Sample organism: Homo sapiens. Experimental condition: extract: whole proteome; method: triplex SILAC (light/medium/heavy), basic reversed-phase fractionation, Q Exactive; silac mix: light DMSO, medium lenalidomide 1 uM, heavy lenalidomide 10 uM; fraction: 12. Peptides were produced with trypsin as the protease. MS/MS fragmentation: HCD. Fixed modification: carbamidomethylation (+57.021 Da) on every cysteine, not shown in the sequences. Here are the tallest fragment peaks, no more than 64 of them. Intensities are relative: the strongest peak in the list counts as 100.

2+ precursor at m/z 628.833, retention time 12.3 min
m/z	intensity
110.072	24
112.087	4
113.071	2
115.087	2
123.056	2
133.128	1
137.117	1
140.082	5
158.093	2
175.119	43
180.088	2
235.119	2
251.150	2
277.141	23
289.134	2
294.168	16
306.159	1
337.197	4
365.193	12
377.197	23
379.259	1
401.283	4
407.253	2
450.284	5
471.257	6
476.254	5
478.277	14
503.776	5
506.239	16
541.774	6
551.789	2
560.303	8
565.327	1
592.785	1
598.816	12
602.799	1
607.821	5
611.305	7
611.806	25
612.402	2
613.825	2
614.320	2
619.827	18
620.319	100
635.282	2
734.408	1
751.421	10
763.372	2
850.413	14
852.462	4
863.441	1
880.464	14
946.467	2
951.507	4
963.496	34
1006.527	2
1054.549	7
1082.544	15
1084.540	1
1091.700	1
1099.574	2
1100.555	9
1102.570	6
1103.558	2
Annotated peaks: {"175.119": "y1 +R", "306.159": "y2 +M", "377.197": "y3 +A", "506.239": "y4 +E", "635.282": "y5 +E", "763.372": "y6 +K", "850.413": "y7 +S", "963.496": "y8 +I", "560.303": "y9^2 +R", "294.168": "b2 +HR", "407.253": "b3 +I", "751.421": "b6 +SKE", "880.464": "b7 +E", "951.507": "b8 +A", "476.254": "b8^2", "1082.544": "b9 +M", "541.774": "b9^2", "158.093": "y1-NH3", "289.134": "y2-NH3", "946.467": "y8-NH3", "1102.570": "y9-NH3", "551.789": "y9-NH3^2", "277.141": "b2-NH3", "863.441": "b7-NH3", "379.259": "a3", "1054.549": "a9", "619.827": "precursor-H2O^2", "620.319": "precursor-NH3^2", "110.072": "Imm-H", "112.087": "Imm-R-NH3"}
ID: HRISKEEAMR, 99%
Calculated monoisotopic mass: 1255.6455 Da | Bond coverage: 9 of 9 | Protein match: Large ribosomal subunit protein uL5 (RPL11, P62913) | Protein positions: 155-164 | Species: Homo sapiens | Stretches of unproven order: none